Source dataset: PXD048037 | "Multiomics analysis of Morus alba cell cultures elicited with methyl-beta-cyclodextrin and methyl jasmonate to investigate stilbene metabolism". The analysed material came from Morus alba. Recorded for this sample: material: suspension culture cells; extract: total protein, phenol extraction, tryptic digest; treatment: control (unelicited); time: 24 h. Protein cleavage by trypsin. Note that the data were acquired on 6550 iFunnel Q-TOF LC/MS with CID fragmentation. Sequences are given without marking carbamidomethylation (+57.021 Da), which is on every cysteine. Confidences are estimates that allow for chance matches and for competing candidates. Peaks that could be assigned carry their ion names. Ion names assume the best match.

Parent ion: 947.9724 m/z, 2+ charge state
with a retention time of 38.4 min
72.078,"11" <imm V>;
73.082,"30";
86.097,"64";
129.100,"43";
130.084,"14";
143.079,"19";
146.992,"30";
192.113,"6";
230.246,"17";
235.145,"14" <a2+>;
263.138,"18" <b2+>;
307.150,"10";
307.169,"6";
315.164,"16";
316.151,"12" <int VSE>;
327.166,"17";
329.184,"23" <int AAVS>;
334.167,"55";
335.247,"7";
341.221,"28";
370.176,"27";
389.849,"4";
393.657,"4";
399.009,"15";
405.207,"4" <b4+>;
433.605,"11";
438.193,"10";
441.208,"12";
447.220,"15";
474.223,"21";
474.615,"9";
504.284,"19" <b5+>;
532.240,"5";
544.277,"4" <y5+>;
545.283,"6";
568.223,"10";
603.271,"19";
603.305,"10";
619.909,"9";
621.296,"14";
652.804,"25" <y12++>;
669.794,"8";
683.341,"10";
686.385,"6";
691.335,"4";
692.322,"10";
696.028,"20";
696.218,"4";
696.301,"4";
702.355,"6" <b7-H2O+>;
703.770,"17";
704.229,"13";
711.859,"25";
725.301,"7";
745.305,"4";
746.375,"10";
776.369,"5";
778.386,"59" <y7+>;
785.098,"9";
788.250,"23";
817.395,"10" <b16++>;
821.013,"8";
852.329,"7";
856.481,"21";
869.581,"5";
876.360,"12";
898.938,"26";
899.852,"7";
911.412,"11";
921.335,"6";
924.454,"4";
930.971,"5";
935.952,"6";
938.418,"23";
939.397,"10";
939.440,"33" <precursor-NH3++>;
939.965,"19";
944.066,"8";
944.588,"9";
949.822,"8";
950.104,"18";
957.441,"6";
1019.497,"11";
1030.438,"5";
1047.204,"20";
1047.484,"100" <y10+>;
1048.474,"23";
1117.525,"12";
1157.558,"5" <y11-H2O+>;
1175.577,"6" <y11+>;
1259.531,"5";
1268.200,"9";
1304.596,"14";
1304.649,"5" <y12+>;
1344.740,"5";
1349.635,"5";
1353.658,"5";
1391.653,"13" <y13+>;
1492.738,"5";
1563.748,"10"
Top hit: VYAAVSEKPGDSFPNASR
Confidence: 99%
Intensity explained: 25% | Protein: Elongation factor 1-beta 1 (L484_022530, W9R533)